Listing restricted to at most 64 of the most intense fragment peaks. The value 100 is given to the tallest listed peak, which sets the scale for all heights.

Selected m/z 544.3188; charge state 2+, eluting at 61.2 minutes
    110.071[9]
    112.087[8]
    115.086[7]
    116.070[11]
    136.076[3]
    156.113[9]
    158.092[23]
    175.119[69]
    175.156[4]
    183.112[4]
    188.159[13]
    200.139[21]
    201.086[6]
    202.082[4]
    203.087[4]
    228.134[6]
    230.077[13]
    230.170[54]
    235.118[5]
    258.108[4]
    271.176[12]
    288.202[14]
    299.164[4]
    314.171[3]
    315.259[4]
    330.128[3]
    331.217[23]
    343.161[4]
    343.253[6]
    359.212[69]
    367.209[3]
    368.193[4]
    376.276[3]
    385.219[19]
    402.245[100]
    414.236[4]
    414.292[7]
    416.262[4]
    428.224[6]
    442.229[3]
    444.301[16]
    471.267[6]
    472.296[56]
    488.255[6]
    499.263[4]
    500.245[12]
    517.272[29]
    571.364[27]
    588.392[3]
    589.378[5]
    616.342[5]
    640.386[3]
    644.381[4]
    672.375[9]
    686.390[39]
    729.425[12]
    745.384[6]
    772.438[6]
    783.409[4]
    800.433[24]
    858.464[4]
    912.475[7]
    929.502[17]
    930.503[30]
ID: [TMT6plex]-EIVN[Deamidated]NIR
Chance of being right: 0.98
Alternative assignments: -
Mods: a TMT 6/10/11-plex tag on the N-terminus and deamidation on N4
Chemical formula: C44[13C]4H83N12[15N]O15
Mass error: -0.5 ppm
Bonds covered: 6 of 6
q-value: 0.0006
Residues the ladder does not order: none
Peak identities:
| m/z | ion |
|---|---|
| 402.245 | y3 |
| 175.119 | y1 |
| 359.212 | b1 |
| 472.296 | b2 |
| 230.170 | tag ion |
| 686.390 | b4 |
| 517.272 | y4 |
| 571.364 | b3 |
| 800.433 | b5 |
| 331.217 | a1 |
| 158.092 | y1-NH3 |
| 200.139 | int(NI-CO) |
| 385.219 | y3-NH3 |
| 444.301 | a2 |
| 288.202 | y2 |
| 230.077 | int(N[Deamidated]N) |
| 271.176 | y2-NH3 |
| 500.245 | y4-NH3 |
| 729.425 | y6 |
| 112.087 | R-NH3 immonium |
| 772.438 | a5 |
| 228.134 | int(NI) |
| 616.342 | y5 |
| 783.409 | b5-NH3 |
| 343.161 | int(N[Deamidated]NI) |
| 499.263 | y4-H2O |
| 202.082 | int(N[Deamidated]N-CO) |
| 442.229 | int(IVN[Deamidated]N) |

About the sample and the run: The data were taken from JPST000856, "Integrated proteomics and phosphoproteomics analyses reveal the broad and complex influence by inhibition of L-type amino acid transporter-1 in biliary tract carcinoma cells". Taxon: Homo sapiens. Sample conditions: strain: KKU-213; material: biliary tract cancer cells; extract: whole proteome. Protease used: trypsin. Recorded on Q Exactive.